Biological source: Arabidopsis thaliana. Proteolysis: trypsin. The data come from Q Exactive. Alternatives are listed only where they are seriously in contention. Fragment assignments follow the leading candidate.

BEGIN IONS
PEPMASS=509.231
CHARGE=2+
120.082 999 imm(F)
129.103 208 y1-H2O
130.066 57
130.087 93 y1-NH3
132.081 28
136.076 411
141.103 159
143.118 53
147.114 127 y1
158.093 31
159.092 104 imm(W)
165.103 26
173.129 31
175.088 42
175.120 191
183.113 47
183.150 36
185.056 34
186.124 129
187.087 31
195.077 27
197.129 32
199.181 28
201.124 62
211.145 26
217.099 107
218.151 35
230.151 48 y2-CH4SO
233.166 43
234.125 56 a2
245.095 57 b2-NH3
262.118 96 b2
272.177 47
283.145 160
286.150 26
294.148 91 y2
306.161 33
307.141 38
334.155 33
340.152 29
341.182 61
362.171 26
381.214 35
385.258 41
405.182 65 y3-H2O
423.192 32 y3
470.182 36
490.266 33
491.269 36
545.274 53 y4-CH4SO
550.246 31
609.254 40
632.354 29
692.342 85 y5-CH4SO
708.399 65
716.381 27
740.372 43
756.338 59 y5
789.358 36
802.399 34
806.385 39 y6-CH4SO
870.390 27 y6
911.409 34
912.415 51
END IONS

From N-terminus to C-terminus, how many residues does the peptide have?
The peptide is 7 residues long.

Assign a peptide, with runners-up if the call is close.
FNFWEM[Oxidation]K
Match confidence: 98%

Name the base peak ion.
The signal at m/z 120.082 is annotated imm(F): the immonium ion of phenylalanine.

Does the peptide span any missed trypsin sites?
There are none.

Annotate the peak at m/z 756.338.
At m/z 756.338 the ion is y5, which denotes the last 5 residues (FWEMK), charge 1+.

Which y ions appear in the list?
y1, y2, y3, y5 and y6.